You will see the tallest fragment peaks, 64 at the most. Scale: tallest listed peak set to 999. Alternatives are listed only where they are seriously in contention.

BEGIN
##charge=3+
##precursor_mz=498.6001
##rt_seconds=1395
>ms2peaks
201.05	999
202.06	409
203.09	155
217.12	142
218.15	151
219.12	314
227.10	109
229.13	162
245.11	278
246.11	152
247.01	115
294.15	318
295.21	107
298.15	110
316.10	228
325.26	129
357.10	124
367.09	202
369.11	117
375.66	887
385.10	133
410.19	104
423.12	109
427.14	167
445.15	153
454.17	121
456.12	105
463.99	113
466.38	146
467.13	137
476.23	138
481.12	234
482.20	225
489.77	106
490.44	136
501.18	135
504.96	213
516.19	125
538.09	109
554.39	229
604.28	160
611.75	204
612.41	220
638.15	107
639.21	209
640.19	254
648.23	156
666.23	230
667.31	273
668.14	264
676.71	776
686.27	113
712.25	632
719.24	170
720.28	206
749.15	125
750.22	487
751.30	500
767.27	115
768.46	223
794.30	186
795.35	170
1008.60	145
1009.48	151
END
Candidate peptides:
#1 AAEDVTIKKDEFK (99%)
Mods: none
Precursor error: +0.8 ppm
Matched intensity: 24%
Cleavages seen: 11 of 12
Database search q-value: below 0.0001
Protein's organism: Bacillus subtilis
Neutral mass: 1492.778 Da
Matched peaks:
294.15	y2+ +FK
423.12	y3+ +E
538.09	y4+ +D
666.23	y5+ +K
794.30	y6+ +K
454.17	y7++ +I
1008.60	y8+ +T
504.96	y8++
554.39	y9++ +V
611.75	y10++ +D
676.71	y11++ +E
712.25	y12++ +A
369.11	b4-H2O+

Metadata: The sample was prepared from Bacillus subtilis subsp. subtilis NCIB 3610 = ATCC 6051 = DSM 10. Experimental condition: strain: NCIB 3610; material: pellicle biofilm cells; time: 28 h. The sample was digested using trypsin. For these spectra the fragmentation method was HCD. MS2 resolution: low (0.5 m/z tolerance).